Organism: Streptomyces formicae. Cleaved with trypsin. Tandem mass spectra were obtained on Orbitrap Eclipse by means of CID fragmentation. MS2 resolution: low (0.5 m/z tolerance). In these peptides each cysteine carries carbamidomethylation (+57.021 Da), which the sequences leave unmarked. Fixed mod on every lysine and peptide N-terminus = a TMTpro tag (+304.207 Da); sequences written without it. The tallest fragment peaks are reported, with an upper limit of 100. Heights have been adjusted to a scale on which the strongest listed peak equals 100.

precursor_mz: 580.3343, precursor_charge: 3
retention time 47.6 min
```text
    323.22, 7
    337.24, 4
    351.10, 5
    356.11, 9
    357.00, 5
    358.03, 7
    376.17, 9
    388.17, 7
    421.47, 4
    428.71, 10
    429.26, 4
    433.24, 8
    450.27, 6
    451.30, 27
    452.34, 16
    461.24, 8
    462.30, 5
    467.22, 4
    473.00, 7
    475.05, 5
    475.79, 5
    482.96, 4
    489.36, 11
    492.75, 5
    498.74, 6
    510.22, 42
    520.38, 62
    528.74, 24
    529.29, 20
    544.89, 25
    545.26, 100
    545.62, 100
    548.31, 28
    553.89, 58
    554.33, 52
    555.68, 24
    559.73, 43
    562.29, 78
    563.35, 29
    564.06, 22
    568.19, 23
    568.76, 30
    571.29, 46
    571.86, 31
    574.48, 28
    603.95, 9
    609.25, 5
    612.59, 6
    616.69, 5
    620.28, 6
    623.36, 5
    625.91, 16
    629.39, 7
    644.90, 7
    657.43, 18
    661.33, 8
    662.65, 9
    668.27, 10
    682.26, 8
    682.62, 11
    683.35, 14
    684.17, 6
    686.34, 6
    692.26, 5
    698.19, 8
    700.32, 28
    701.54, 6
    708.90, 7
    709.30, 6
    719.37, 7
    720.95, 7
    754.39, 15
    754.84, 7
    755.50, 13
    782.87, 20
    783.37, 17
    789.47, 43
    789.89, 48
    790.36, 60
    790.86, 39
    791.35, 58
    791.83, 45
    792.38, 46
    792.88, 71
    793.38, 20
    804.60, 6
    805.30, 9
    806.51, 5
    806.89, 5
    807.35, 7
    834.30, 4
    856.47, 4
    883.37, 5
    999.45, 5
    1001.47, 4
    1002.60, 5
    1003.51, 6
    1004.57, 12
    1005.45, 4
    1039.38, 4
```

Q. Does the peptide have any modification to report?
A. None to report.

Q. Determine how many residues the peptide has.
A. A total of 15 residues.

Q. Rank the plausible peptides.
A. {"ALPAPERPASAAAGR": 0.99}

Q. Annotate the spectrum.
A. {"700.32": "y8", "856.47": "y9", "428.71": "y9++", "625.91": "y13++", "682.62": "y14++", "376.17": "b1", "489.36": "b2", "657.43": "b4", "883.37": "b6", "520.38": "b7++", "568.76": "b8++", "782.87": "b14++", "461.24": "a2", "683.35": "b11++ or y8-NH3", "754.39": "b5 or b13++", "574.48": "prec-H2O+++"}